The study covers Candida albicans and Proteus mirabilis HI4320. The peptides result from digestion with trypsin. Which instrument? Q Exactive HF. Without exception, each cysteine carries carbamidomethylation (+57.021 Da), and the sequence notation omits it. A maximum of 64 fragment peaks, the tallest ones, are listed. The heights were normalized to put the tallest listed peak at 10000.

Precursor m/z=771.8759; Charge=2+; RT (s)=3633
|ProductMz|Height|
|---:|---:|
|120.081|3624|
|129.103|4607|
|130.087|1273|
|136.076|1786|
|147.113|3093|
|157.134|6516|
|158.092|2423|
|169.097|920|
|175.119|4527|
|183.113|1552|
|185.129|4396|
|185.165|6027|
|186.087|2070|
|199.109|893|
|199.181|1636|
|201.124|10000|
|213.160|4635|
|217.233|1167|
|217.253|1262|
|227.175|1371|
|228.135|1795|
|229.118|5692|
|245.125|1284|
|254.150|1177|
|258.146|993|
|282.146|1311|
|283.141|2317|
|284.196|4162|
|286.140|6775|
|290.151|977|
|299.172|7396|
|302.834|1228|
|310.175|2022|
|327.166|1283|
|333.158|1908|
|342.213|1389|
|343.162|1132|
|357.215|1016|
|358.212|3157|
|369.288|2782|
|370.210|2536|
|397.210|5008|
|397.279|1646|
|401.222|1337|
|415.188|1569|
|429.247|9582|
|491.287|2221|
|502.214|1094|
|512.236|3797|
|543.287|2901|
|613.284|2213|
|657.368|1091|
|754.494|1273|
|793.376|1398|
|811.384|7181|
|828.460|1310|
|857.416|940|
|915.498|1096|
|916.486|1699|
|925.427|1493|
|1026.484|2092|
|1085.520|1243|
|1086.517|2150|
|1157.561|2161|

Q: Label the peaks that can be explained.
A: 147.113 y1, 310.175 y2, 397.210 y3, 512.236 y4, 613.284 y5, 811.384 y7, 925.427 y8, 1026.484 y9, 185.129 b2, 299.172 b3, 370.210 b4, 129.103 y1-H2O, 130.087 y1-NH3, 793.376 y7-H2O, 282.146 b3-NH3, 157.134 a2, 342.213 a4, 333.158 int NAF, 502.214 int PTTN(+0.98)S, 120.081 F immonium, 136.076 Y immonium

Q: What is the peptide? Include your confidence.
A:
  ALNAFTNPTTN(+0.98)SYK 99%

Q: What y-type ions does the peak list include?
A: y1, y2, y3, y4, y5, y7, y8 and y9.

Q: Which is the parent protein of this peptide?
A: Glutamine synthetase (glnA, B4EZI4, Proteus mirabilis), residues 308 to 321.